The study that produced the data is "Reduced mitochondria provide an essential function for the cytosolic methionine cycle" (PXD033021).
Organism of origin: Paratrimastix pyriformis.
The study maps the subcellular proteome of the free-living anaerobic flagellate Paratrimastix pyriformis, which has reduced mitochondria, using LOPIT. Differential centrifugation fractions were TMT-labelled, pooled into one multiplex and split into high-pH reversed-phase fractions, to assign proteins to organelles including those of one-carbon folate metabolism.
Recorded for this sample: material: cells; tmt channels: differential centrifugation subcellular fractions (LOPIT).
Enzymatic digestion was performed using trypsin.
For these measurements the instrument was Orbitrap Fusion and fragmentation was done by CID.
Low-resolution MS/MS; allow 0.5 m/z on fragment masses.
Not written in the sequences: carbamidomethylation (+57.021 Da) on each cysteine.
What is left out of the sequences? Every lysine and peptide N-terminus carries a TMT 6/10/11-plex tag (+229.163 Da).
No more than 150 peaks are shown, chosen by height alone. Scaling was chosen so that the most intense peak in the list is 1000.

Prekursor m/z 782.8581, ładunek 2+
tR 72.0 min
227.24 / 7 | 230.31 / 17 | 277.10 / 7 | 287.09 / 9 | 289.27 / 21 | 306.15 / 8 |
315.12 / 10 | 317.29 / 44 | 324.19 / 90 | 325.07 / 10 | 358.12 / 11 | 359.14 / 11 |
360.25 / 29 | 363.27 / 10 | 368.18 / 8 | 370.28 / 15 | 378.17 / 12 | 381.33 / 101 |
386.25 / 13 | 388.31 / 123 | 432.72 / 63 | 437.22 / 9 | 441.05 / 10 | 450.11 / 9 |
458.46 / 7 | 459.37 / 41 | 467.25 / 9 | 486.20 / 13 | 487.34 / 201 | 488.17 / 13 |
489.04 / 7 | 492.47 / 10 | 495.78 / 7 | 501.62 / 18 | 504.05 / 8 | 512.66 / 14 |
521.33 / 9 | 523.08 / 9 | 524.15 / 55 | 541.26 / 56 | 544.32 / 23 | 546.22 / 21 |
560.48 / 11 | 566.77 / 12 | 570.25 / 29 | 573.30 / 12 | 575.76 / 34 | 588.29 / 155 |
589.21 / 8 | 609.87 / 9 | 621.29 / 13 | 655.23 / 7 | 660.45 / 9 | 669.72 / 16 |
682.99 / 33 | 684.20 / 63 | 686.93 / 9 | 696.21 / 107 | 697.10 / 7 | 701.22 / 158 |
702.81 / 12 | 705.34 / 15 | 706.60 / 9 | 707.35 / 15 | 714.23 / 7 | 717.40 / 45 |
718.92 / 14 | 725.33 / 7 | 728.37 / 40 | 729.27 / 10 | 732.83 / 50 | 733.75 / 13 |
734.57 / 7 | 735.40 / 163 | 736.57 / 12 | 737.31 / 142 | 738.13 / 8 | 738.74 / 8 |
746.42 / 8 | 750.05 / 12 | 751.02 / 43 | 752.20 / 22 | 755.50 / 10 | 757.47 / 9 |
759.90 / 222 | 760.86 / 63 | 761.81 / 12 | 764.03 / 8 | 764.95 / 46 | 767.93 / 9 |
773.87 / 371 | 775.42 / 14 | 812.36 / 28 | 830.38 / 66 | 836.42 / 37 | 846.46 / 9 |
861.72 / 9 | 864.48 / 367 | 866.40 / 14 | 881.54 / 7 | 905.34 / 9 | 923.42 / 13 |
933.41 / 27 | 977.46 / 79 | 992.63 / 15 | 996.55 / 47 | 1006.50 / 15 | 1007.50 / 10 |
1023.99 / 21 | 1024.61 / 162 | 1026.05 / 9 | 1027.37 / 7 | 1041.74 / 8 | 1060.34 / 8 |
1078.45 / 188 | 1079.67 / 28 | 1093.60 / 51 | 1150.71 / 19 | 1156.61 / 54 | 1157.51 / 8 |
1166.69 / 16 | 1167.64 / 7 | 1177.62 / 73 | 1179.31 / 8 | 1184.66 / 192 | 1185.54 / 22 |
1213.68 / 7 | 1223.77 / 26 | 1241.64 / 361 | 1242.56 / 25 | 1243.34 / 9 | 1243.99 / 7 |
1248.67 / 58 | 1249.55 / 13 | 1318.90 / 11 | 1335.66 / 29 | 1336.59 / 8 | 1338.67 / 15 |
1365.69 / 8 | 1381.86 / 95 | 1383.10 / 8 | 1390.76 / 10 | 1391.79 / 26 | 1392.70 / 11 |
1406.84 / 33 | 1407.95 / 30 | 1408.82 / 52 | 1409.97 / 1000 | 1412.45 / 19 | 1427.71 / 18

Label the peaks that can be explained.
y(3) +PAH	324.19
y(4) +G	381.33
y(5) +C	541.26
y(6) +C	701.22
y(7) +E	830.38
y(8) +F	977.46
y(9) +T	1078.45
y(10) +V	1177.62
y(11) +A	1248.67
b(1) +S	317.29
b(2) +A	388.31
b(3) +V	487.34
b(4) +T	588.29
b(5) +F	735.40
b(6) +E	864.48
b(7) +C	1024.61
b(8) +C	1184.66
b(9) +G	1241.64
b(11) +PA	1409.97
y(7)-H2O	812.36
b(5)-H2O	717.40
b(9)-H2O	1223.77
b(11)-H2O	1391.79
a(1)	289.27
a(2)	360.25
a(3)	459.37
a(7)	996.55
a(8)	1156.61
a(11)	1381.86
prec-H2O²⁺	773.87
b(3) isotope	488.17
b(4) isotope	589.21
b(5) isotope	736.57
b(8) isotope	1185.54
b(9) isotope	1242.56
y(11) isotope	1249.55
b(11)-H2O isotope	1392.70

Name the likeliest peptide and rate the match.
SAVTFECCGPAH, 0.99

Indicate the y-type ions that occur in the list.
y3, y4, y5, y6, y7, y8, y9, y10 and y11.

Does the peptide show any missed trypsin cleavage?
Count: 0.

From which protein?
ABM domain-containing protein (PAPYR_4513, A0ABQ8URU5), residues 94 to 105.